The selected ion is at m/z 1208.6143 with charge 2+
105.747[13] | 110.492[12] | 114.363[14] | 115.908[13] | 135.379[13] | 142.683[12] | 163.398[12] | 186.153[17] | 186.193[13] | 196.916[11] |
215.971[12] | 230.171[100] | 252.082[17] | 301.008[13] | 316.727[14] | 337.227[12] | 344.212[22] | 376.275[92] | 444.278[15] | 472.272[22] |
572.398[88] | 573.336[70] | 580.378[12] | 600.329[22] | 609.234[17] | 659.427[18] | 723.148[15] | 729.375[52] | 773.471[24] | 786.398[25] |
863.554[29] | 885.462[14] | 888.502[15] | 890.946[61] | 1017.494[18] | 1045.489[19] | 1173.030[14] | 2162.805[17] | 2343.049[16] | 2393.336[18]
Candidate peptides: {"(+229.16)-NQQEGVC(+57.02)PEGSIDNSPVK(+229.16)": 0.99}
Mods: a TMT 6/10/11-plex tag on the N-terminus, carbamidomethylation on C7 and a TMT 6/10/11-plex tag on K18 | Mass error: +1.4 ppm | Stretches of unproven order: P8-I12, P16-V17
Ion assignments: 230.17: cleaved tag, 344.21: b1, 376.28: y1, 444.28: a2, 472.27: b2, 572.40: y3, 600.33: b3, 659.43: y4, 729.38: b4, 773.47: y5, 786.40: b5, 885.46: b6, 888.50: y6, 1017.49: a7, 1045.49: b7

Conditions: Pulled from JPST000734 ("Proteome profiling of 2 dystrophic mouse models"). The sample analysed here came from Mus musculus. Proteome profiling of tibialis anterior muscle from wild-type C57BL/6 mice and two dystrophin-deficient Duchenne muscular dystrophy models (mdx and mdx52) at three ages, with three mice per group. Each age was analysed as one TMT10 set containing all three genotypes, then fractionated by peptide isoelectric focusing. The enzyme used for digestion was trypsin. Instrument: Q Exactive, HCD.